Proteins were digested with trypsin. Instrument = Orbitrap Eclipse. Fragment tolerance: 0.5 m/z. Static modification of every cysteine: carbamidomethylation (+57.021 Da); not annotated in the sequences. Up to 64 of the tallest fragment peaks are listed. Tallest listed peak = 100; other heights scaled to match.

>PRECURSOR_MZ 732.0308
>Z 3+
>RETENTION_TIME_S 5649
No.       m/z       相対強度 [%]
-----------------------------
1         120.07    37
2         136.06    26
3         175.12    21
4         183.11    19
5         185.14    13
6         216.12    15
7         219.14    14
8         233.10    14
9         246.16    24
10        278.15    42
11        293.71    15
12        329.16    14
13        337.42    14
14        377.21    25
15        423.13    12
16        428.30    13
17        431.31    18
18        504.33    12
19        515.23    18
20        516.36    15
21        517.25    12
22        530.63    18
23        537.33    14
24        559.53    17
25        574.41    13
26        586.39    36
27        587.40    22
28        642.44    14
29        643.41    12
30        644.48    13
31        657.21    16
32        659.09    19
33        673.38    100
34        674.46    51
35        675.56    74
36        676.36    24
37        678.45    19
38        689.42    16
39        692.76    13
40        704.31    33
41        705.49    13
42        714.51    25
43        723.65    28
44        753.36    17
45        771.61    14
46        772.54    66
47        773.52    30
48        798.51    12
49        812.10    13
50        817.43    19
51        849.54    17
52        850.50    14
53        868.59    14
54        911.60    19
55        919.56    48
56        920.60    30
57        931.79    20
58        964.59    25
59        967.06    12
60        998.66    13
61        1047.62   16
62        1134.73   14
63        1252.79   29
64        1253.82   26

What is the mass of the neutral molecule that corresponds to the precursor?
Evaluating 3 × (m/z − 1.00728) gives 2193.071 Da.

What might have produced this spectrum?
YNVVDLLENSQFVSPQDAR 0.99

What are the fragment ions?
imm(F) (120.07); imm(Y) (136.06); y1 (175.12); y2 (246.16); b2 (278.15); y5++ (293.71); y6++ (337.42); b3 (377.21); b10++ (574.41); y5 (586.39); y6 (673.38); y6 M+1 (674.46); y12++ (689.42); b6 (704.31); b6 M+1 (705.49); y7 (772.54); y7 M+1 (773.52); b7 (817.43); y8 (919.56); y8 M+1 (920.60); y9 (1047.62); y10 (1134.73)

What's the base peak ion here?
For m/z 673.38, the assignment is y6: the last 6 residues (SPQDAR), charge 1+.

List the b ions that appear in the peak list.
b2, b3, b6, b7 and b10.